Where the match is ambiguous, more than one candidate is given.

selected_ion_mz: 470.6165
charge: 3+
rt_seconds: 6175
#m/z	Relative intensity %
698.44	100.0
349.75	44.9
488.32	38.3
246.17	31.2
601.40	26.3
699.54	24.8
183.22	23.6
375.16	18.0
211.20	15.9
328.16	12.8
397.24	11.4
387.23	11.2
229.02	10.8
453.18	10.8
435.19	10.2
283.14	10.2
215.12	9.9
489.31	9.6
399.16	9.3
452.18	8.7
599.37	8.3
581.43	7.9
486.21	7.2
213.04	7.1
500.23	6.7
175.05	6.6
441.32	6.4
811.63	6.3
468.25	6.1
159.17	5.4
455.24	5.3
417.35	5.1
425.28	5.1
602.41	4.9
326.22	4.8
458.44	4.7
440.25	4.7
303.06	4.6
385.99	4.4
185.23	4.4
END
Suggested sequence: ASLDVLLPLLEAR [near certain]
Modified residues: none | Molecular formula: C64H112N16O19 | Cleavages seen: 10 of 12 | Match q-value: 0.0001 | Precursor neutral mass: 1408.828 Da | Order not fixed by the main ion series: A1-S2, L3-D4
Peaks accounted for: 698.44 y6, 349.75 y6 2+, 488.32 y4, 246.17 y2, 601.40 y5, 699.54 y6 isotope, 375.16 y3, 387.23 b4, 489.31 y4 isotope, 599.37 b6, 581.43 b6-H2O, 486.21 b5, 175.05 y1, 811.63 y7, 468.25 b5-H2O, 159.17 b2, 602.41 y5 isotope

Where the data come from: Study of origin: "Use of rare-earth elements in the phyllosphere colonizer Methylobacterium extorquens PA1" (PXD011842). This sample is of Methylorubrum extorquens PA1 origin. Sample details: strain: PA1; material: bacterial cells. Protein cleavage by trypsin. Instrument = Orbitrap Fusion; fragmentation = HCD. Low-resolution MS/MS; allow 0.5 m/z on fragment masses.